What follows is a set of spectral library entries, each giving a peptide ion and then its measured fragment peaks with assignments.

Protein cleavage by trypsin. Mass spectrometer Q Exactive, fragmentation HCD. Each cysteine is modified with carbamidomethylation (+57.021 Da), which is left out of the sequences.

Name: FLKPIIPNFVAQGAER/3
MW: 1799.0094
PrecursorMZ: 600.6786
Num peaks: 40
101.072 7 imm(Q)
102.056 5 imm(E)
110.072 10
120.081 100 imm(F)
129.103 41
136.076 15
143.118 10 internal VA-CO
147.113 5
167.081 5
171.113 5 internal VA
173.129 6
175.119 27 y1
183.150 14 internal PI-CO
184.108 5 internal PN-CO
187.108 6
199.181 5
211.145 18 internal PI
212.103 35 internal PN
219.150 5
233.165 12 a2
246.128 10
261.160 5 b2
314.150 8
324.229 14 internal PII
339.239 5 internal LKP
359.172 15 internal PNF
413.220 7
432.221 22 y4
441.270 6
452.324 12 internal LKPI
543.254 6 y5-NH3
560.280 17 y5
631.317 80 y6
712.477 24 b6
730.386 25 y7
742.458 7
877.454 12 y8
923.573 11 b8
991.496 7 y9
1088.550 6 y10
ID confidence: 99%